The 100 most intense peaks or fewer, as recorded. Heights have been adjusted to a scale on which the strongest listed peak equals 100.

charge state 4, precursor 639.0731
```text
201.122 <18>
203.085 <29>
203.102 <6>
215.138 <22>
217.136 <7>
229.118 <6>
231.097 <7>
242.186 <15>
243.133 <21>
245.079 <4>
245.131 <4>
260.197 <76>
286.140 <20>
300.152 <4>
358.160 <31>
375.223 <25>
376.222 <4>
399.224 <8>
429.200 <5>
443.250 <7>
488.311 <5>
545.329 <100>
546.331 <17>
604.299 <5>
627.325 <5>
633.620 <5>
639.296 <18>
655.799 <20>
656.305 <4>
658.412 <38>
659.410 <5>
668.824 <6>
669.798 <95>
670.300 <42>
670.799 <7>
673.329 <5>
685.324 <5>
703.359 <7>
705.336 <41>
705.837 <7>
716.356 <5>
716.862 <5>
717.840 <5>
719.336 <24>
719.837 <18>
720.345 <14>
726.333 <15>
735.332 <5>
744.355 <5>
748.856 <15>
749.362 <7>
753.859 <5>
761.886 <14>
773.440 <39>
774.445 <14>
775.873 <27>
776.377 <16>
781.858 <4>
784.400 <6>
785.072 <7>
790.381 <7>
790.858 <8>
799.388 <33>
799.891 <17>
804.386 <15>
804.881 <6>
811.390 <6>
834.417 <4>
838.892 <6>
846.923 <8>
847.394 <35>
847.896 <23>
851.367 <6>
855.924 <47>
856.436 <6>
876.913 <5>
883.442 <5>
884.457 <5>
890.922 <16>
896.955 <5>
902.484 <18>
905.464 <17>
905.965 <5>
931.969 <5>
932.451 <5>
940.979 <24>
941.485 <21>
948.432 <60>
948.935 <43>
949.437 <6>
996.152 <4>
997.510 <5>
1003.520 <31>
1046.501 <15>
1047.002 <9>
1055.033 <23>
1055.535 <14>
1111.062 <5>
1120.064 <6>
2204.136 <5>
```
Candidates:
#1 AMLEDIAVLTGGEVITEDLGLDLK with a calcium ion in place of two protons (+37.947 Da); the site is not settled, 90%
Protein: Chaperonin GroEL (groEL, P28598) | Taxon: Bacillus subtilis | Neutral mass: 2552.263 Da
Ions assigned: 260.197: y2, 375.223: y3, 488.311: y4, 545.329: y5, 658.412: y6, 773.440: y7, 902.484: y8, 1003.520: y9, 748.856: y14^2, 799.388: y15^2, 855.924: y16^2, 905.464: y17^2, 940.979: y18^2, 997.510: y19^2, 1055.033: y20^2, 203.085: b2, 673.329: b6, 744.355: b7, 242.186: y2-H2O, 884.457: y8-H2O, 790.381: y15-H2O^2, 790.858: y15-NH3^2, 846.923: y16-H2O^2, 896.955: y17-NH3^2, 931.969: y18-H2O^2, 932.451: y18-NH3^2, 201.122: internal-DI-CO, 203.102: internal-TE-CO, 215.138: internal-LT, 217.136: internal-ML-CO, 229.118: internal-DI, 231.097: internal-TE, 243.133: internal-LE, 245.079: internal-ED, 245.131: internal-ML, 286.140: internal-DLG, 300.152: internal-DIA, 358.160: internal-LED, 399.224: internal-DIAV, 429.200: internal-EDIA, 443.250: internal-VITE, 546.331: y5 13C, 659.410: y6 13C, 749.362: y14^2 13C, 774.445: y7 13C, 799.891: y15^2 13C, 905.965: y17^2 13C, 941.485: y18^2 13C, 1055.535: y20^2 13C

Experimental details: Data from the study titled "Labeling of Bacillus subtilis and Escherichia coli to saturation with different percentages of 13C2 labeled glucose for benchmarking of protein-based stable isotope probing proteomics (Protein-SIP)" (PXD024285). The study's record names Escherichia coli and Bacillus subtilis subsp. subtilis 6051-HGW. Cell pellets lysed in SDS/DTT buffer at 95 °C, FASP tryptic digestion; 400-800 ng peptides on C18 precolumn and 50 cm PepMap C18 column, 140 min gradient, Q Exactive Plus, MS1 resolution 70,000, data-dependent MS/MS. Conditions of this sample: strain: ATCC 6051; material: cells; medium: Bacillus minimal medium with glucose; treatment: glucose-2-13C labeling; dose: 0% 13C2 glucose (natural abundance). Proteins were subjected to digestion with trypsin. The peptide ions were fragmented by HCD; the mass spectrometer was Q Exactive Plus.